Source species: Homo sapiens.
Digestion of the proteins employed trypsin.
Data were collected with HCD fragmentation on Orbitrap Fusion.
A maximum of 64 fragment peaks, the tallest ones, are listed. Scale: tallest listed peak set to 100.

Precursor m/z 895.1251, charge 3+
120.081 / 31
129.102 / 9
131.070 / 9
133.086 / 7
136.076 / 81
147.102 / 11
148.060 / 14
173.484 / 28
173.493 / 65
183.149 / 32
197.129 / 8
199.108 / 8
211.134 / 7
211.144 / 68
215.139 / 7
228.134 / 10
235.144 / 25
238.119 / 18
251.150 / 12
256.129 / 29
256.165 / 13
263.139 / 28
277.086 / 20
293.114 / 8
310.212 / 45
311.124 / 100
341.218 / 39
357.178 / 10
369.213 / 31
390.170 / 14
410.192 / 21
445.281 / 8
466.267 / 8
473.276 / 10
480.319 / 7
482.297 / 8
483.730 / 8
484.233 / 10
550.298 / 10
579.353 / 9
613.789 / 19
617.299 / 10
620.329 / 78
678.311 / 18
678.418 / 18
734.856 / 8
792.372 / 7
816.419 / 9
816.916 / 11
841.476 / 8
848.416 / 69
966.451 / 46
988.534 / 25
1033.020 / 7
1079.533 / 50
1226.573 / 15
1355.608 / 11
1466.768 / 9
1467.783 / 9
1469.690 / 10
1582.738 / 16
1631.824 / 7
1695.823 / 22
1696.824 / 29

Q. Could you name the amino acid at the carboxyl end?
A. Residue: glutamate (E).

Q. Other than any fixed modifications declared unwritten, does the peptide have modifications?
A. Affirmative: oxidation on M11.

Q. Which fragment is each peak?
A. [(136.076, "Imm-Y"), (148.060, "y1"), (183.149, "internal LP-28"), (199.108, "internal PT"), (211.144, "internal LP"), (228.134, "internal LN"), (235.144, "internal VY-28"), (238.119, "internal PTG-18"), (251.150, "b2"), (256.129, "internal PTG"), (263.139, "internal VY"), (277.086, "internal M[Oxidation]E"), (293.114, "y2-18"), (310.212, "internal PIV"), (311.124, "y2"), (341.218, "internal LNL"), (357.178, "internal ELN"), (369.213, "internal LPTG"), (390.170, "internal IM[Oxidation]E"), (410.192, "y3"), (466.267, "internal PTGIP"), (473.276, "internal PIVY"), (483.730, "b9^2+"), (484.233, "b9^2+ 13C"), (550.298, "b5"), (579.353, "internal PTGIPI"), (613.789, "b11^2+"), (620.329, "y5"), (678.311, "b12^2+"), (734.856, "b13^2+"), (848.416, "b15^2+"), (966.451, "b9"), (988.534, "y9"), (1079.533, "b10"), (1226.573, "b11"), (1355.608, "b12"), (1582.738, "b14"), (1631.824, "b15-64"), (1695.823, "b15"), (1696.824, "b15 13C")]

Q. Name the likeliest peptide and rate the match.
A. HLEGLSEEAIM[Oxidation]ELNLPTGIPIVYE
P(correct): 99%